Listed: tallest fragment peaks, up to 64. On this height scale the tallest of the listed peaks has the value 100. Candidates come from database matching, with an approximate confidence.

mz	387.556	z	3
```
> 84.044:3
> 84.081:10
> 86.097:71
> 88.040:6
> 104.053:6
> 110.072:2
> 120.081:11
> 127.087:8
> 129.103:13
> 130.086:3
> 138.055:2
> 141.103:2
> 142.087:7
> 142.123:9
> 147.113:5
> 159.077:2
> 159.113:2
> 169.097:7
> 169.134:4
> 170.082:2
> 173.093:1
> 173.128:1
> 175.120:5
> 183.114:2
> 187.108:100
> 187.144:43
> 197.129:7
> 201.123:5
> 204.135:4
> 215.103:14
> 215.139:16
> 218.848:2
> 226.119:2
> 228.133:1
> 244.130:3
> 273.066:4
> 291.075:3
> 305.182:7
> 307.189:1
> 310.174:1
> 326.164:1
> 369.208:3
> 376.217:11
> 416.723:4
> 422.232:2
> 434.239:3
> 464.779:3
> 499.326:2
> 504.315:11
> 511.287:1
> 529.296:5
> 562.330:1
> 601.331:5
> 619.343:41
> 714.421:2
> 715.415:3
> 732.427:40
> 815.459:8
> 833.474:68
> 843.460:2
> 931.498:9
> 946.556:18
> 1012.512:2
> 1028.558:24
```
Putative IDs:
* DVITIDKATGK - confident
Molecular formula: C50H89N13O18
Calculated mass: 1159.6449 Da
Intensity explained: 76%
Bond coverage: 9 of 10
Source protein: RuvB-like 2 (RUVBL2, Q9Y230)
Position in protein: 191-201
Fragment annotation:
```
> 84.044:3 = ?
> 84.081:10 = immonium K-NH3
> 86.097:71 = immonium L/I
> 88.040:6 = a1+
> 104.053:6 = ?
> 110.072:2 = ?
> 120.081:11 = ?
> 127.087:8 = ?
> 129.103:13 = y1-H2O+
> 130.086:3 = y1-NH3+
> 138.055:2 = ?
> 141.103:2 = ?
> 142.087:7 = ?
> 142.123:9 = ?
> 147.113:5 = y1+
> 159.077:2 = int. TG
> 159.113:2 = ?
> 169.097:7 = ?
> 169.134:4 = ?
> 170.082:2 = ?
> 173.093:1 = int. AT
> 173.128:1 = ?
> 175.120:5 = ?
> 183.114:2 = ?
> 187.108:100 = a2+
> 187.144:43 = int. IT-CO
> 197.129:7 = int. IT-H2O
> 201.123:5 = ?
> 204.135:4 = y2+
> 215.103:14 = b2+
> 215.139:16 = int. IT
> 218.848:2 = ?
> 226.119:2 = ?
> 228.133:1 = ?
> 244.130:3 = int. DK
> 273.066:4 = ?
> 291.075:3 = ?
> 305.182:7 = y3+
> 307.189:1 = ?
> 310.174:1 = y6++
> 326.164:1 = ?
> 369.208:3 = ?
> 376.217:11 = y4+
> 416.723:4 = ?
> 422.232:2 = ?
> 434.239:3 = ?
> 464.779:3 = y9-H2O++
> 499.326:2 = ?
> 504.315:11 = y5+
> 511.287:1 = ?
> 529.296:5 = ?
> 562.330:1 = ?
> 601.331:5 = y6-H2O+
> 619.343:41 = y6+
> 714.421:2 = y7-H2O+
> 715.415:3 = ?
> 732.427:40 = y7+
> 815.459:8 = y8-H2O+
> 833.474:68 = y8+
> 843.460:2 = ?
> 931.498:9 = ?
> 946.556:18 = y9+
> 1012.512:2 = ?
> 1028.558:24 = ?
```

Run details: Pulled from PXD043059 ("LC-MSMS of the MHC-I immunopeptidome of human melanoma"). Sample origin: Homo sapiens. The sample: extract: MHC class I immunoprecipitated peptides. No protease step here; the peptides were measured undigested. Acquired on orbitrap.